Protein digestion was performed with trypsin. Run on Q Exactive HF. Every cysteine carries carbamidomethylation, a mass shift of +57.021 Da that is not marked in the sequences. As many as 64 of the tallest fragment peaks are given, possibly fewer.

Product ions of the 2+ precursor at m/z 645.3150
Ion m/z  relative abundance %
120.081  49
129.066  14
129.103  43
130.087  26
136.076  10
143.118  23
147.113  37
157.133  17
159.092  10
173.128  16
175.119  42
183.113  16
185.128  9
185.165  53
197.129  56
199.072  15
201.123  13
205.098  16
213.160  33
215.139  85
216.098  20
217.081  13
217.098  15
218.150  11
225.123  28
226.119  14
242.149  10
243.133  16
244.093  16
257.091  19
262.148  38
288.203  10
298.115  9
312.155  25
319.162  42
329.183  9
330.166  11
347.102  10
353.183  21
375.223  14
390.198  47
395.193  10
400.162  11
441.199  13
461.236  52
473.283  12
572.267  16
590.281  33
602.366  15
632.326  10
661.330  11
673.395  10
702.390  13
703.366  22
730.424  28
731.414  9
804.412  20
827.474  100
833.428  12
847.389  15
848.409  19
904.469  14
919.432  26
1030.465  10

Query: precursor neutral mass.
1288.615 Da; that is (m/z − 1.00728) times 2.

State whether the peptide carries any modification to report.
No.

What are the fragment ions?
147.113 y1; 319.162 y3; 390.198 y4; 461.236 y5; 590.281 y6; 703.366 y7; 804.412 y8; 919.432 y9; 243.133 b2; 129.103 y1-H2O; 130.087 y1-NH3; 572.267 y6-H2O; 1030.465 y10-NH3; 225.123 b2-H2O; 353.183 b3-H2O; 215.139 a2; 244.093 int AGD; 312.155 int DTL-H2O; 330.166 int DTL

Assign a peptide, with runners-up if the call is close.
ELQDTLEAAGDK
Conf.: very strong
Looks chimeric with: FGSGNPGATNVLR (2+), giving 175.119 y1; 205.098 b2; 288.203 y2; 602.366 y5; 673.395 y6; 730.424 y7; 827.474 y8